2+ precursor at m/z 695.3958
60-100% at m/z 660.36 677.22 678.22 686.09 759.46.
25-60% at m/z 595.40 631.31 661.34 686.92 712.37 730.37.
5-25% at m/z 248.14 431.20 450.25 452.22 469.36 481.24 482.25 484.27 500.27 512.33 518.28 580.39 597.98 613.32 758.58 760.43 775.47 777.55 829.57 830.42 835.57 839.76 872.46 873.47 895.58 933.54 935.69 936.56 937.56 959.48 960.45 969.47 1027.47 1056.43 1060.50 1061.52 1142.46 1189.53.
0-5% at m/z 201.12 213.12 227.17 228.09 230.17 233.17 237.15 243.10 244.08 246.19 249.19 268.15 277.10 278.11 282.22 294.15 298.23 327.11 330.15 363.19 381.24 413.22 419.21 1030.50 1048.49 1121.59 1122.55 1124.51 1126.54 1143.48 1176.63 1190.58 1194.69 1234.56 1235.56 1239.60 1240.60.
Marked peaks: 248.14 [y2+], 363.19 [y3+], 450.25 [y4+], 660.36 [y6+], 759.46 [y7+], 872.46 [y8+], 959.48 [y9+], 1060.50 [y10+], 1189.53 [y11+], 595.40 [y11++], 201.12 [b2+], 330.15 [b3+], 431.20 [b4+], 518.28 [b5+], 631.31 [b6+], 730.37 [b7+], 1027.47 [b10+], 1142.46 [b11+], 1239.60 [b12+], 413.22 [b4-H2O+], 500.27 [b5-H2O+], 613.32 [b6-H2O+], 712.37 [b7-H2O+], 1124.51 [b11-H2O+], 686.09 [precursor-H2O++], 661.34 [y6+ 13C], 760.43 [y7+ 13C], 873.47 [y8+ 13C], 960.45 [y9+ 13C], 1061.52 [y10+ 13C], 1143.48 [b11+ 13C], 1190.58 [y11+ 13C]
Candidates: {"SLETSLVPLSDPK(+4)": "90%"}
PTMs: a SILAC label on K13 | Formula: C61H100[2H]4N14O22 | Calculated mass: 1388.7701 Da | Bonds covered: 10 of 12 | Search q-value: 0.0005 | Protein match: Galactokinase (GALK1, P51570) | Neutral mass: 1388.777 Da

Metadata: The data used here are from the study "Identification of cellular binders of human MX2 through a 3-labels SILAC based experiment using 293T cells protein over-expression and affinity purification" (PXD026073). The sample comes from Homo sapiens. Proteolytic enzyme: trypsin. The instrument was LTQ Orbitrap Velos. Fragment tolerance: 0.5 m/z.